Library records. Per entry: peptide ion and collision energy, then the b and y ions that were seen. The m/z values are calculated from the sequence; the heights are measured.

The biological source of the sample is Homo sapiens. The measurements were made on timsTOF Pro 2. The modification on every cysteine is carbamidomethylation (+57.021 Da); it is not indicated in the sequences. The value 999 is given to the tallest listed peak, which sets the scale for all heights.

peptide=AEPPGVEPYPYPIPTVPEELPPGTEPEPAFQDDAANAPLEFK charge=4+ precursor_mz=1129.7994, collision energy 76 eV
294.181 <584> (y2)
395.193 <735> (b4)
423.224 <424> (y3)
536.308 <679> (y4)
551.282 <999> (b6)
633.361 <207> (y5)
659.817 <726> (y12(2+))
680.325 <698> (b7)
704.398 <528> (y6)
777.378 <424> (b8)
817.396 <641> (y15(2+))
818.441 <584> (y7)
889.478 <283> (y8)
940.441 <273> (b9)
960.515 <500> (y9)
1075.542 <386> (y10)
1171.053 <575> (y22(2+))
1190.569 <349> (y11)
1200.557 <339> (b11)
1297.610 <320> (b12)
1318.627 <179> (y12)
1356.637 <292> (y25(2+))
1410.694 <688> (b13)
1465.696 <415> (y13)
1707.863 <85> (b16)
1859.881 <198> (y17)

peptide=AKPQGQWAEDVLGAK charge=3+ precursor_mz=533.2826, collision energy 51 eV
200.139 <100> (b2)
218.150 <354> (y2)
241.640 <429> (b5(2+))
275.171 <999> (y3)
297.192 <200> (b3)
366.200 <200> (y7(2+))
388.255 <666> (y4)
425.251 <129> (b4)
482.272 <270> (b5)
487.324 <179> (y5)
602.351 <554> (y6)
610.331 <383> (b6)
651.328 <183> (y12(2+))
731.393 <941> (y7)
796.410 <158> (b7)
802.430 <262> (y8)
867.447 <196> (b8)
988.510 <233> (y9)
1111.517 <171> (b10)
1173.590 <150> (y11)
1301.648 <154> (y12)

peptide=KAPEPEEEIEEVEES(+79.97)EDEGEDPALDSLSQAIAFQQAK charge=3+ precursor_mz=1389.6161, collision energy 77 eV
346.208 <370> (y3)
391.190 <161> (b7(2+))
426.235 <326> (b4)
474.267 <553> (y4)
512.253 <299> (b9(2+))
621.336 <424> (y5)
652.330 <196> (b6)
690.830 <352> (b12(2+))
692.373 <999> (y6)
781.373 <107> (b7)
805.457 <633> (y7)
844.454 <370> (y16(2+))
876.494 <357> (y8)
901.968 <250> (y17(2+))
903.372 <254> (b15(2+))
910.415 <263> (b8)
995.000 <245> (y19(2+))
1004.552 <312> (y9)
1023.499 <165> (b9)
1091.584 <317> (y10)
1118.439 <272> (b19(2+))
1152.542 <143> (b10)
1181.556 <143> (y22(2+))
1204.668 <138> (y11)
1240.473 <379> (b21(2+))
1281.584 <352> (b11)
1291.700 <343> (y12)
1324.518 <317> (b23(2+))
1380.653 <116> (b12)
1381.060 <170> (b24(2+))
1394.098 <205> (y25(2+))
1406.727 <236> (y13)
1438.574 <250> (b25(2+))
1509.696 <259> (b13)
1519.812 <223> (y14)
1538.632 <143> (b27(2+))
1572.674 <94> (y28(2+))
1590.849 <40> (y15)
1638.738 <170> (b14)
1681.696 <138> (b30(2+))
1687.901 <98> (y16)
1738.238 <40> (b31(2+))
1773.756 <89> (b32(2+))
1802.928 <62> (y17)
1805.736 <170> (b15)
1871.307 <205> (y33(2+))
1911.320 <366> (b34(2+))
1935.828 <116> (y34(2+))
1984.354 <263> (y35(2+))

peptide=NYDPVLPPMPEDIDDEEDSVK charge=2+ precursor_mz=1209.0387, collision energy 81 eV
278.114 <802> (b2)
393.140 <999> (b3)
490.193 <565> (b4)
589.262 <973> (b5)
702.346 <959> (b6)
706.325 <118> (y6)
821.352 <131> (y7)
936.379 <592> (y8)
1049.463 <447> (y9)
1390.586 <631> (y12)
1521.626 <250> (y13)
1715.732 <855> (y15)

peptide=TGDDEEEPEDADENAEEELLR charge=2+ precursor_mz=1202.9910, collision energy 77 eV
175.119 <373> (y1)
274.103 <682> (b3)
288.203 <380> (y2)
389.130 <999> (b4)
401.287 <428> (y3)
518.173 <833> (b5)
530.330 <904> (y4)
647.216 <531> (b6)
659.372 <769> (y5)
776.258 <531> (b7)
788.415 <619> (y6)
859.452 <444> (y7)
873.311 <341> (b8)
973.495 <293> (y8)
1102.537 <278> (y9)
1188.417 <166> (b11)
1217.564 <293> (y10)
1288.602 <619> (y11)
1303.444 <174> (b12)
1403.629 <87> (y12)
1532.671 <412> (y13)
1629.724 <738> (y14)
1758.766 <159> (y15)
1887.809 <159> (y16)